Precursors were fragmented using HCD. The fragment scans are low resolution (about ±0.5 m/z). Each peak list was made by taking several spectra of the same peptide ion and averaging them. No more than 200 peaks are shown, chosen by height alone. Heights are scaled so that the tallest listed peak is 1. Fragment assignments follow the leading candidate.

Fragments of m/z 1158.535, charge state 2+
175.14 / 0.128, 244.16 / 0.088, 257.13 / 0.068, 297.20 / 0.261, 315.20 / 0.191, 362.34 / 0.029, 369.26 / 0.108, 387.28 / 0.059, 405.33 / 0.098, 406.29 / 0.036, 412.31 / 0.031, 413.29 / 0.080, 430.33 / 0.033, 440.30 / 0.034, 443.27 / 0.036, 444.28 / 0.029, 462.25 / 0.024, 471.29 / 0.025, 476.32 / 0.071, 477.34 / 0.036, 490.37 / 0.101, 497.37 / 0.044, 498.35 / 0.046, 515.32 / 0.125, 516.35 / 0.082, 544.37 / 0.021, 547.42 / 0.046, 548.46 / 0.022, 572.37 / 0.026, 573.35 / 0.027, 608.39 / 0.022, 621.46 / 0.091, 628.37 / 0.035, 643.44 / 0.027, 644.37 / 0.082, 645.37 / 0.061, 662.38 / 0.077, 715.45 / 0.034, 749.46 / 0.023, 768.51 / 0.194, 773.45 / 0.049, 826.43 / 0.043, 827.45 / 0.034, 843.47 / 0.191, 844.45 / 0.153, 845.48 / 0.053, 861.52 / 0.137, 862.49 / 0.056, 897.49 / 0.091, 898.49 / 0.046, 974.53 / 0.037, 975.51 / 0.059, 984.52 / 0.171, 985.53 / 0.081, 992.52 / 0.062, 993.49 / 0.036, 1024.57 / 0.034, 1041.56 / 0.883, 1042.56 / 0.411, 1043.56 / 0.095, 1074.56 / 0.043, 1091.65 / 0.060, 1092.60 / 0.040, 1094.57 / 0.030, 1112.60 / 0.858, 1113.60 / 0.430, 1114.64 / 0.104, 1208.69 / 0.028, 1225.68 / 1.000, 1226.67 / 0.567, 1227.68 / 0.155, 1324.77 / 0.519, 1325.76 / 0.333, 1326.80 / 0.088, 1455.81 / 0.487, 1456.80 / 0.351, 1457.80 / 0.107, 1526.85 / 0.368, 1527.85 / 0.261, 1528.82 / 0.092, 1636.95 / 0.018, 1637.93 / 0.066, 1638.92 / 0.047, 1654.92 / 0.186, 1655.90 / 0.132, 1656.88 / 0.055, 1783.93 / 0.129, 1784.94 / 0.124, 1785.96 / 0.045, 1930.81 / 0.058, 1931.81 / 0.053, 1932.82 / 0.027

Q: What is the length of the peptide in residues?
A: 21 residues long.

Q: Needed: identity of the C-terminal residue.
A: Arginine (R)

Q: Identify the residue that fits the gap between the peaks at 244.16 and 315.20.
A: That is a gap of 71.04, so it matches alanine (A) (residue mass 71.04).

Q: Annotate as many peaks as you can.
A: y(1) = 175.14, b(2) = 244.16, b(3)-18 = 297.20, b(3) = 315.20, b(4)-17 = 369.26, y(4) = 490.37, b(5)-18 = 515.32, y(5) = 621.46, b(6)-18 = 644.37, b(6) = 662.38, y(6) = 768.51, b(7)-17 = 773.45, b(8)-18 = 843.47, b(8) = 861.52, b(8) 13C = 862.49, y(7) = 897.49, y(7) 13C = 898.49, b(9)-18 = 974.53, b(9)-17 = 975.51, y(8) = 984.52, y(8) 13C = 985.53, b(9) = 992.52, b(9) 13C = 993.49, y(9)-17 = 1024.57, y(9) = 1041.56, y(9) 13C = 1042.56, b(10)-17 = 1074.56, b(10) = 1091.65, b(10) 13C = 1092.60, y(10)-18 = 1094.57, y(10) = 1112.60, y(10) 13C = 1113.60, y(11)-17 = 1208.69, y(11) = 1225.68, y(11) 13C = 1226.67, y(12) = 1324.77, y(12) 13C = 1325.76, y(13) = 1455.81, y(13) 13C = 1456.80, y(14) = 1526.85, y(14) 13C = 1527.85, y(15)-18 = 1636.95, y(15)-17 = 1637.93, y(15)-17 13C = 1638.92, y(15) = 1654.92, y(15) 13C = 1655.90, y(16) = 1783.93, y(16) 13C = 1784.94

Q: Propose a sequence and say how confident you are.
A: ENAAFEQAMVLAGSEFMESVR
ID confidence: confident
Close rivals: none found

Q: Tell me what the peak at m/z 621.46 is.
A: The peak at m/z 621.46 is assigned to y(5), which represents the last 5 residues (MESVR), charge 1+.